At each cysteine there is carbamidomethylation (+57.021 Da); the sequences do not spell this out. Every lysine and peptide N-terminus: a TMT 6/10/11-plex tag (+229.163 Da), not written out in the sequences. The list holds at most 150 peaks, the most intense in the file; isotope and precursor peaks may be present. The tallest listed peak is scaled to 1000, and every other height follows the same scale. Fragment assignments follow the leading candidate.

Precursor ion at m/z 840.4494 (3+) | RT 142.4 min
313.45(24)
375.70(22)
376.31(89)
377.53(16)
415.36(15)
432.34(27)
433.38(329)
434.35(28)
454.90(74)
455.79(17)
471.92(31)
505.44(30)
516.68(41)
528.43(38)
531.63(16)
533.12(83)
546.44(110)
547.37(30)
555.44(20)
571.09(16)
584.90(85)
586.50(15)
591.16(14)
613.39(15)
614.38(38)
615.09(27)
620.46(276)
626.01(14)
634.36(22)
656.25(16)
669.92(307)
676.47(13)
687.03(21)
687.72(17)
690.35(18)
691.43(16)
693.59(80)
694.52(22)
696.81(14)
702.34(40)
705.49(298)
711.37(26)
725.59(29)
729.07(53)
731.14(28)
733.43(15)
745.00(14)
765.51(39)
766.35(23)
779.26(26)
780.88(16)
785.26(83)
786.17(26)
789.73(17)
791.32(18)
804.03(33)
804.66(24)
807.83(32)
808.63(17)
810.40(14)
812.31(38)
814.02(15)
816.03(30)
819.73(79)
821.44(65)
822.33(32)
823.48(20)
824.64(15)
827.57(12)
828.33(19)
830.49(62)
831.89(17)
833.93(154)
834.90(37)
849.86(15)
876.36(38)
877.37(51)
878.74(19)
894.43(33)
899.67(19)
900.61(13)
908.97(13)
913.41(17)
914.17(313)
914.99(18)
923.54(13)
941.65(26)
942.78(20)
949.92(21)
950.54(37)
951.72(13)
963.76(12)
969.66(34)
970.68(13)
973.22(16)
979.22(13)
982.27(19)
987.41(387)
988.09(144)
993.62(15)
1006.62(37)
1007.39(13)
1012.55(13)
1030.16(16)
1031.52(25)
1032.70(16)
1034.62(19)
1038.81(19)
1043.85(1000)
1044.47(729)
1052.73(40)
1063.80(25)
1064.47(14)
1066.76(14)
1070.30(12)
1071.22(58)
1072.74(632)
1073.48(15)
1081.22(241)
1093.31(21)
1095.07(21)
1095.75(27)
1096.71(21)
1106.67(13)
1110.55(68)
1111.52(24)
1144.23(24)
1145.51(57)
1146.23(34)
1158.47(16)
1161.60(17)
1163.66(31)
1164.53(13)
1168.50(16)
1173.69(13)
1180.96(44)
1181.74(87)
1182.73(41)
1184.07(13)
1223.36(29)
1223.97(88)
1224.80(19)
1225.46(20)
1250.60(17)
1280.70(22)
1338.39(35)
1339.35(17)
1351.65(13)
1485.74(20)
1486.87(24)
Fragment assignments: 376.31: y1 | 433.38: y2 | 546.44: y3 | 693.59: y4 | 821.44: y5 | 950.54: y6 | 1110.55: y7 | 1181.74: y8 | 1280.70: y9 | 584.90: b8^2 | 620.46: b9^2 | 669.92: b10^2 | 705.49: b11^2 | 785.26: b12^2 | 914.17: b14^2 | 987.41: b15^2 | 1043.85: b16^2 | 1072.74: b17^2 | 1163.66: y8-H2O | 432.34: a2 | 434.35: y2 iso1 | 547.37: y3 iso1 | 694.52: y4 iso1 | 822.33: y5 iso1 | 951.72: y6 iso1 | 1111.52: y7 iso1 | 1164.53: y8-H2O iso1 | 1182.73: y8 iso1
Candidate peptides:
- VMTEHDLLAVACEQFLGK (very high)
Modified residues: only the fixed ones; Molecular formula: C106[13C]8H185N25[15N]2O32S2; Share of listed intensity explained: 52%; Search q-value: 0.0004; Species: Sparus aurata; Order not shown by the fragments: V1-L8

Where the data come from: Species of origin: Sparus aurata. Proteolysis was carried out with trypsin. The spectra were recorded with CID fragmentation. MS2 resolution: low (0.5 m/z tolerance).